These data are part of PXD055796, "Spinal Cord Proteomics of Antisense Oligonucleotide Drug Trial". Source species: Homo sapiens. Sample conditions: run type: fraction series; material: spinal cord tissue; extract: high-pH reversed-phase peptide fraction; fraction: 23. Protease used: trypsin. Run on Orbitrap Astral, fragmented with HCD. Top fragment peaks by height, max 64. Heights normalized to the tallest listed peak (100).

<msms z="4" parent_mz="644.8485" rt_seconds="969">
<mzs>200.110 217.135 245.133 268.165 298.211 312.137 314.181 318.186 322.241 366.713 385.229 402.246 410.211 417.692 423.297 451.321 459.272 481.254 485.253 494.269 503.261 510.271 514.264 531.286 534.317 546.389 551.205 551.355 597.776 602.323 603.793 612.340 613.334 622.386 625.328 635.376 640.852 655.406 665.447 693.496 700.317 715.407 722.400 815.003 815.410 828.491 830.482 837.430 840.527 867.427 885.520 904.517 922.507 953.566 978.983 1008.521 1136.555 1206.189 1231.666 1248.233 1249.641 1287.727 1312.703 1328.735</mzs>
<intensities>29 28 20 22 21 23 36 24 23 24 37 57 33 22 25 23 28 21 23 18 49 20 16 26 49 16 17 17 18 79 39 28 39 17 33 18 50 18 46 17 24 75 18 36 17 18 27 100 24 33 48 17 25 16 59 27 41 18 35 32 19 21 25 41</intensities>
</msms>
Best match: (tmtpro)-TQTSDPAMLPTMIGLLAEAGVR
Conf.: almost certain
Other candidates: none found
Modified residues: a TMTpro tag on the N-terminus
Elemental formula: C105[13C]7H191N27[15N]2O35S2
Calculated mass: 2575.3674 Da
Precursor error: -1.0 ppm
Share of listed intensity explained: 35%
Protein: D-3-phosphoglycerate dehydrogenase (PHGDH, O43175)
Residues: 470-491
Taxon: Homo sapiens
Measured neutral mass: 2575.365 Da
Stretches of unproven order: T1-Q2, P6-M8, P10-I13, A19-R22
Annotation: int. LLA = 298.211, y3-NH3 = 314.181, y4 = 402.246, int. PAMLP = 510.271, y5-NH3 = 514.264, y5 = 531.286, b2 = 534.317, y6 = 602.323, int. PTMIGL = 613.334, b3 = 635.376, y7 = 715.407, b4 = 722.400, y8 = 828.491, b5 = 837.430, y9 = 885.520, b8 = 1136.555, b9 = 1249.641